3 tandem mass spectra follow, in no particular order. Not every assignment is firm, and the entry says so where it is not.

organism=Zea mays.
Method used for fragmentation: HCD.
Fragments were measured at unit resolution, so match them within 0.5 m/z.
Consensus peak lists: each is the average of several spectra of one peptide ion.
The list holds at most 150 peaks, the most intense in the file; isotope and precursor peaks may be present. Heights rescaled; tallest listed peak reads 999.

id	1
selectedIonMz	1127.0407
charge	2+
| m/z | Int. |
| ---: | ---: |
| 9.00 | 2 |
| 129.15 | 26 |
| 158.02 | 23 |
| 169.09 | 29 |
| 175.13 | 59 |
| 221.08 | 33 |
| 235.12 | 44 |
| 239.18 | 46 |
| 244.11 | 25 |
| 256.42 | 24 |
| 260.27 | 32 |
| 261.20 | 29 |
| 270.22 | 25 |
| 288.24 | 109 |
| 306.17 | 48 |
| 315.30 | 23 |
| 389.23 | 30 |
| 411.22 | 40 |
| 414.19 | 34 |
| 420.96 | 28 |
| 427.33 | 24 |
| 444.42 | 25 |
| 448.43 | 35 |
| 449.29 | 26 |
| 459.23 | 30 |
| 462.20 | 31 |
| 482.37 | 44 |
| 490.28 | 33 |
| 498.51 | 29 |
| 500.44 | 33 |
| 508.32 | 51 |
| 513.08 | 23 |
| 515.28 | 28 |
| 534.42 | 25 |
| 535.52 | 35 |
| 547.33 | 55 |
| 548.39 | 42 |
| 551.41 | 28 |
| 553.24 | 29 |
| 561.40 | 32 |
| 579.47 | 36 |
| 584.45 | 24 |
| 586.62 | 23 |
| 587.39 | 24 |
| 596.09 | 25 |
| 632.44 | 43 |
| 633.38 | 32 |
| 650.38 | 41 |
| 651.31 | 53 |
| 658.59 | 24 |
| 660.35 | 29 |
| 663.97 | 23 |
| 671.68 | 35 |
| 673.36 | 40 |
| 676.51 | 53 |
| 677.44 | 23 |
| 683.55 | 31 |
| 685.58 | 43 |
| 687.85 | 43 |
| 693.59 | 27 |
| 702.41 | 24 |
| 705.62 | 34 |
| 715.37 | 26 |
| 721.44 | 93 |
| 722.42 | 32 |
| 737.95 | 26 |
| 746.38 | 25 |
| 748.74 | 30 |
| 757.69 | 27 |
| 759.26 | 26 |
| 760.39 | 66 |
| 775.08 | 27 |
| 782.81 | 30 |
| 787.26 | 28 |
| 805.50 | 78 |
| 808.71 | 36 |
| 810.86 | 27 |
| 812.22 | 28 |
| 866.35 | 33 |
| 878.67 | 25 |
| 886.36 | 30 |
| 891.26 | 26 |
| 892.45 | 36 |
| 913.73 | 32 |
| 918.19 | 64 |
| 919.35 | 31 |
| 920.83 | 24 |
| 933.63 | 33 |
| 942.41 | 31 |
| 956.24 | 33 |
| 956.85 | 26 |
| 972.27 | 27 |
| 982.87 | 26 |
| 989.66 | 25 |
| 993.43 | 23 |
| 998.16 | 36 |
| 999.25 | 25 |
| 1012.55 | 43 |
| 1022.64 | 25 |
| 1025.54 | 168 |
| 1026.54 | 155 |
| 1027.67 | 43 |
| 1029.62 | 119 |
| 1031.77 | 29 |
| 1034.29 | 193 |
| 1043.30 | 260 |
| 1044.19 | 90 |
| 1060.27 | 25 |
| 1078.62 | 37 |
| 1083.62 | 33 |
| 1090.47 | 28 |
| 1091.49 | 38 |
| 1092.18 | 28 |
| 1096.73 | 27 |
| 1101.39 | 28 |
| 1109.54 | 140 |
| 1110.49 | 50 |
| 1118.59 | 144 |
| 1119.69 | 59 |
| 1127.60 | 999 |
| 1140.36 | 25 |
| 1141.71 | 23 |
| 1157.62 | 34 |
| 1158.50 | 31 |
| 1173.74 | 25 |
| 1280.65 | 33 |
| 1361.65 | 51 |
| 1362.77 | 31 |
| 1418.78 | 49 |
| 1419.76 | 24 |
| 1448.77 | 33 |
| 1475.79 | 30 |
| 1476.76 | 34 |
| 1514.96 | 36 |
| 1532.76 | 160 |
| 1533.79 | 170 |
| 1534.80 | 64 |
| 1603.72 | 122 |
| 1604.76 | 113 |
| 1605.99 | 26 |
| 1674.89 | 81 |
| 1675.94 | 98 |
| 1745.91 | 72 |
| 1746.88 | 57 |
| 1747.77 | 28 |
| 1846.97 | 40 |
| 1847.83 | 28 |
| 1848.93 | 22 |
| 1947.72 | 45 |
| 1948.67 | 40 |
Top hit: APHTTAAAGGGGGEEALEEASTLR (very strong)
Peaks accounted for:
mz,ion
1043.30,y22²⁺
1533.79,y16 isotope
1532.76,y16
1603.72,y17
1604.76,y17 isotope
288.24,y2
1675.94,y18 isotope
721.44,b8
1674.89,y18
805.50,y7
1745.91,y19
760.39,b9-H2O
175.13,y1
1746.88,y19 isotope
547.33,y5
676.51,y6
508.32,b5
1361.65,y13
1418.78,y14
306.17,b3
632.44,b7-H2O
650.38,b7
1846.97,y20
892.45,b11
579.47,b6
1476.76,y15 isotope
490.28,b5-H2O
1448.77,b17
561.40,b6-H2O
722.42,b8 isotope
1362.77,y13 isotope
1475.79,y15
169.09,b2
1847.83,y20 isotope
270.22,y2-H2O
989.66,y9
1419.76,y14 isotope
677.44,y6 isotope

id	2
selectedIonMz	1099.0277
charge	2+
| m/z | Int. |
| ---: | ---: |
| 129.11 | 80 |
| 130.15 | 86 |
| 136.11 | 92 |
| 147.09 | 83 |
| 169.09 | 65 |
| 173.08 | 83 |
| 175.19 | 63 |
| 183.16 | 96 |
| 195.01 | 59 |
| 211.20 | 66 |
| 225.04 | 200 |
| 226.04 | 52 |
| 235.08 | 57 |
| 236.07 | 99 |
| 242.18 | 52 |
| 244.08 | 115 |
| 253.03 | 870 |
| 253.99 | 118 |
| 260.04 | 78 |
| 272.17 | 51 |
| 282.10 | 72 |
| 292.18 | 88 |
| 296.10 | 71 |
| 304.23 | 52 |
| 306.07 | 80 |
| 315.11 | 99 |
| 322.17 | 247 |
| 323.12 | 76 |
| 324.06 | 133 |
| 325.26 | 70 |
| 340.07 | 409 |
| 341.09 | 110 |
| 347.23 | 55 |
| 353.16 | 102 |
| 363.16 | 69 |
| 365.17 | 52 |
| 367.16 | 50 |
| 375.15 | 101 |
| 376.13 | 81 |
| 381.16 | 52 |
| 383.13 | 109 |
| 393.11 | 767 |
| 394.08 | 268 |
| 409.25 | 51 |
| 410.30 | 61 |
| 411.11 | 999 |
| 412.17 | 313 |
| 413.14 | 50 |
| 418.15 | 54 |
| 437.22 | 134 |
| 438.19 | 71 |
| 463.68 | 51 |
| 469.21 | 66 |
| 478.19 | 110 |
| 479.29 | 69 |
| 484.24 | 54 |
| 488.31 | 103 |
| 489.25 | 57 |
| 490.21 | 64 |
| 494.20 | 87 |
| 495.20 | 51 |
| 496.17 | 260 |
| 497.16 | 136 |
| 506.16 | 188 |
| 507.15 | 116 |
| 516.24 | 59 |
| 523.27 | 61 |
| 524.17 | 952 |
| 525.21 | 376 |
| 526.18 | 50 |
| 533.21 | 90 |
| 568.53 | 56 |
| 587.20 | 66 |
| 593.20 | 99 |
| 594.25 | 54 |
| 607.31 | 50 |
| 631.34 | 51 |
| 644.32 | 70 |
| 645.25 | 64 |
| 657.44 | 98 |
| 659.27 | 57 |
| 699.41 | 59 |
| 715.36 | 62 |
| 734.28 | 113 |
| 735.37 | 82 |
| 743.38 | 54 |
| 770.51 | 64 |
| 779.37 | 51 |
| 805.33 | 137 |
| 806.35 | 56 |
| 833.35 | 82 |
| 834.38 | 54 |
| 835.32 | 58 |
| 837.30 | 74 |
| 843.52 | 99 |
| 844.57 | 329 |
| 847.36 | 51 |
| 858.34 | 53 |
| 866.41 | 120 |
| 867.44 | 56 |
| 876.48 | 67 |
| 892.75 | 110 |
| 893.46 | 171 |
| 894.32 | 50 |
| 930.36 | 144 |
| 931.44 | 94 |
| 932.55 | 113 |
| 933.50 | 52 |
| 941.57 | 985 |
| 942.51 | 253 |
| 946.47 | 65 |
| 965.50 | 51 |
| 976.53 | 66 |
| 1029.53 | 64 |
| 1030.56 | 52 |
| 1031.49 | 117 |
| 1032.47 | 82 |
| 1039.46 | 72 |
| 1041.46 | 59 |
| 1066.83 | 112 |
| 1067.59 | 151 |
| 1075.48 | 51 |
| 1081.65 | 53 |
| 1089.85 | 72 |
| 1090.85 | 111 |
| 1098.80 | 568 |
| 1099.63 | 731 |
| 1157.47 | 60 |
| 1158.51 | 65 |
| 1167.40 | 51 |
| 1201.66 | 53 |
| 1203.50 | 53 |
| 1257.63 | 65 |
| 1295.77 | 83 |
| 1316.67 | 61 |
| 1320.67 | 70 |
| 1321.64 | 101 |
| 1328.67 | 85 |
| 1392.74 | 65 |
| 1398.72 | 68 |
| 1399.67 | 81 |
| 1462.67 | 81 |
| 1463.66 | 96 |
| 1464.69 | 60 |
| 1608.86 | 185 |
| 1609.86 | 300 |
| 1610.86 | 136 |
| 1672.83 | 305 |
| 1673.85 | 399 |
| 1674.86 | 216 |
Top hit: DHSALPIAAYQ[+0.9840]VSGEYSM[+15.9949]IK (very strong)
Peaks accounted for:
mz,ion
411.11,b4
524.17,b5
253.03,b2
393.11,b4-H2O
340.07,b3
1673.85,y15
525.21,b5 isotope
412.17,b4 isotope
394.08,b4-H2O isotope
496.17,a5
322.17,b3-H2O
1674.86,y15 isotope
225.04,a2
506.16,b5-H2O
930.36,y8
805.33,b8
734.28,b7
383.13,a4
1321.64,y11
593.20,a6
1463.66,y13
931.44,y8 isotope
136.11,immonium Y
494.20,y4
147.09,y1
129.11,y1-H2O
260.04,y2
1039.46,b10
876.48,b9
1158.51,y10
1029.53,y9
1464.69,y13 isotope
1041.46,y19²⁺
235.08,b2-H2O
806.35,b8 isotope
858.34,b9-H2O
1030.56,y9 isotope
242.18,y2-H2O

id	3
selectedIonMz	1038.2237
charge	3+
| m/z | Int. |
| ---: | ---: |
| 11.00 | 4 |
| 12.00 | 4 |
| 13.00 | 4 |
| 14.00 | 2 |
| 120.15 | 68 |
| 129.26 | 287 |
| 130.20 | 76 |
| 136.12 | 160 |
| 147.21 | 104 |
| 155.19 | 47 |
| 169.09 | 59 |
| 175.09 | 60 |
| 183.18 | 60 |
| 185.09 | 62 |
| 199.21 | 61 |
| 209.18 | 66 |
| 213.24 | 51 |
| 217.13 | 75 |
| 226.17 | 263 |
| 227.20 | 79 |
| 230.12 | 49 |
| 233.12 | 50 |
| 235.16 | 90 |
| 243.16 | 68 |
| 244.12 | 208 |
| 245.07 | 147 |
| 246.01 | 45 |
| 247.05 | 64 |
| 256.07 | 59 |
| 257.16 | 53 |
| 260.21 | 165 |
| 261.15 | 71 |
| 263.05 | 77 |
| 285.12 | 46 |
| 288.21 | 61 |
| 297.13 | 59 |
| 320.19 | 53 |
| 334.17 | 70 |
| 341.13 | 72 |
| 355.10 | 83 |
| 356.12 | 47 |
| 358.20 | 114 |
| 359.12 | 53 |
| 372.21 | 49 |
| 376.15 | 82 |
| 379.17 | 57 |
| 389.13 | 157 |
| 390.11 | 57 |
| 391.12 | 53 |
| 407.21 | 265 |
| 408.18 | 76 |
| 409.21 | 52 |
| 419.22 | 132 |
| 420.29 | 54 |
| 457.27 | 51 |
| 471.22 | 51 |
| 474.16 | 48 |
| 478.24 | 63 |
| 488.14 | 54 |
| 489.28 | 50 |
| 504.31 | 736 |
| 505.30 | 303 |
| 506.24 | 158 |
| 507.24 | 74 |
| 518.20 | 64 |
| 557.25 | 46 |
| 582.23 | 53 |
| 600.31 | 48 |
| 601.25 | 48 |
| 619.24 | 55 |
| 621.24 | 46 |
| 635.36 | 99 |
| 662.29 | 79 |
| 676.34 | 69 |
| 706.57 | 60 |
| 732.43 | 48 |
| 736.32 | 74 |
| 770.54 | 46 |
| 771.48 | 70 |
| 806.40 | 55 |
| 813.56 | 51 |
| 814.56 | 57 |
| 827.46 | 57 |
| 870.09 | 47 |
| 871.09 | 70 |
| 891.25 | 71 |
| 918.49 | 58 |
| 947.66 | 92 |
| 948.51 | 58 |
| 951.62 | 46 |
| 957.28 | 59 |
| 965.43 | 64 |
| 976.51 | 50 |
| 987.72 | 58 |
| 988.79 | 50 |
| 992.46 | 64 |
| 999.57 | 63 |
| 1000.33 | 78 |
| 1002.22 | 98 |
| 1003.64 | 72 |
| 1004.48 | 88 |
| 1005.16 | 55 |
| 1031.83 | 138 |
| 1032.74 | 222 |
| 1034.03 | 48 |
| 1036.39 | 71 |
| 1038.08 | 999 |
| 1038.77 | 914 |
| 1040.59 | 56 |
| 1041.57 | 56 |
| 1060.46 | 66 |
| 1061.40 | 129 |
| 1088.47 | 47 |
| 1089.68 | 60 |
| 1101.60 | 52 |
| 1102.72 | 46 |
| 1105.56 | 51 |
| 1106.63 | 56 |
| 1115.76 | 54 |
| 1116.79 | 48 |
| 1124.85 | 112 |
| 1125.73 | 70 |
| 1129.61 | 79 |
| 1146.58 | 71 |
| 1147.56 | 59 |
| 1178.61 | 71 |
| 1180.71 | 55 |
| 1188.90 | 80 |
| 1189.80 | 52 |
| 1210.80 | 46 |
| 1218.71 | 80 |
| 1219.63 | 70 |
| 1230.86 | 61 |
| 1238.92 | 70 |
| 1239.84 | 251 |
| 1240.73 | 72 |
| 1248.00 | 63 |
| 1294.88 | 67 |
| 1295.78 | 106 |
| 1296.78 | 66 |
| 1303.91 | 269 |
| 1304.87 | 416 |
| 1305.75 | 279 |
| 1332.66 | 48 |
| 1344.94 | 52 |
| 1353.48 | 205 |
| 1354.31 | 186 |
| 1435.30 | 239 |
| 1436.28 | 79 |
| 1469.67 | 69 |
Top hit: DKYVETQ[+0.9840]QLLLQIAGHKDILEGDPFLK (very weak); else DKYVETQQLLLQ[+0.9840]IAGHKDILEGDPFLK (very weak); else DKYVETQQ[+0.9840]LLLQIAGHKDILEGDPFLK (very weak)
Peaks accounted for for the first candidate:
mz,ion
504.31,y4
505.30,y4 isotope
1303.91,y23²⁺
407.21,y3 or b3
226.17,b2-H2O
1239.84,y22²⁺
1435.30,y25²⁺
244.12,b2
1353.48,b24²⁺ or y24²⁺
260.21,y2
136.12,immonium Y
389.13,b3-H2O
1124.85,y20²⁺
147.21,y1
635.36,b5
947.66,y17²⁺
1129.61,y10-NH3
736.32,b6
1146.58,y10
891.25,y16²⁺
676.34,y6
243.16,y2-NH3
120.15,immonium F
1060.46,y19²⁺
965.43,a8
478.24,a4
1248.00,b22²⁺
1230.86,y22-H2O²⁺
706.57,y12²⁺
1147.56,y10 isotope
918.49,y8
379.17,a3
1106.63,b9
619.24,y5
976.51,b8-NH3
1332.66,b11
1088.47,b9-H2O
770.54,y14²⁺